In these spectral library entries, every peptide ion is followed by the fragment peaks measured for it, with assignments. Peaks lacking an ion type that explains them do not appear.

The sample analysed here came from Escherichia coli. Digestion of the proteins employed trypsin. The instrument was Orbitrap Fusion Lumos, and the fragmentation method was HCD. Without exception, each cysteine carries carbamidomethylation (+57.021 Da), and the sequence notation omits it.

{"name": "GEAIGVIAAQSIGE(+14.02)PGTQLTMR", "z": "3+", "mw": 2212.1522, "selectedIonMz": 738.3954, "msms": [[173.129,2.1,"internal-SI-28"],[175.119,2.5,"y1"],[187.072,5.1,"b2"],[201.087,2.9,"internal-EA"],[201.124,2.5,"internal-SI"],[215.139,2.7,"internal-LT"],[258.109,14.3,"b3"],[306.160,2.1,"y2"],[314.172,3.3,"internal-EAI"],[341.219,2.7,"internal-AIGV"],[343.198,4.9,"a4"],[371.193,7.4,"b4"],[384.226,2.1,"internal-IAAQ"],[401.204,1.9,"internal-SIGE(+14.02)"],[407.208,4.6,"y3"],[428.215,3.5,"b5"],[443.236,4.6,"y8-18^2+"],[452.241,58.5,"y8^2+"],[499.289,4.1,"a6"],[509.273,3.1,"b6-18"],[514.764,2.4,"y9-18^2+"],[520.293,4.7,"y4"],[523.770,2.9,"y9^2+"],[527.284,13.9,"b6"],[552.281,4.1,"y10^2+"],[640.368,9.4,"b7"],[648.352,3.7,"y5"],[652.339,2.8,"y12^2+"],[711.406,6.9,"b8"],[716.371,3.4,"y13^2+"],[732.390,2.8,"parent-18^3+"],[749.400,3.9,"y6"],[751.888,5.9,"y14^2+"],[782.444,4.3,"b9"],[787.407,4.7,"y15^2+"],[806.421,10.4,"y7"],[843.948,10.4,"y16^2+"],[885.463,4.6,"y8-18"],[903.474,100.0,"y8"],[910.502,3.1,"b10"],[912.989,1.8,"y18-18^2+"],[921.994,5.9,"y18^2+"],[978.536,2.1,"y19^2+"],[979.524,4.0,"b11-18"],[997.534,5.6,"b11"],[1046.533,7.8,"y9"],[1092.608,2.8,"b12-18"],[1103.554,41.6,"y10"],[1110.619,1.9,"b12"],[1167.640,9.9,"b13"],[1216.639,4.8,"y11"],[1292.689,3.3,"b14-18"],[1303.672,6.6,"y12"],[1310.699,9.0,"b14"]]}
Certainty: 90%

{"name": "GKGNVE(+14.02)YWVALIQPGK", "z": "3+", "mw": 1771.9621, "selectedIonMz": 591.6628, "msms": [[159.092,23.9,"immonium W"],[186.124,5.7,"b2"],[204.135,3.7,"y2"],[283.177,3.4,"y3-18"],[301.188,64.6,"y3"],[328.211,5.8,"y6^2+"],[363.730,8.3,"y7^2+"],[411.236,8.3,"y4-18"],[412.220,12.6,"y4-17"],[413.265,3.8,"y8^2+"],[413.766,4.1,"y8^2+ isotope"],[429.247,17.3,"y4"],[456.258,5.6,"b5"],[474.734,15.1,"b8^2+"],[493.210,3.4,"internal-E(+14.02)YW"],[515.756,4.1,"b9-17^2+"],[524.268,16.6,"b9^2+"],[542.331,42.4,"y5"],[559.786,9.0,"b10^2+"],[599.316,11.4,"b6"],[616.330,6.7,"b11^2+"],[655.416,42.5,"y6"],[726.453,100.0,"y7"],[736.901,3.8,"b13^2+"],[762.380,25.1,"b7"],[825.521,26.8,"y8"],[948.459,42.1,"b8"],[1011.600,5.2,"y9"],[1047.528,16.4,"b9"],[1118.565,13.6,"b10"],[1231.650,5.0,"b11"],[1232.654,6.0,"b11 isotope"]]}
Certainty: 90%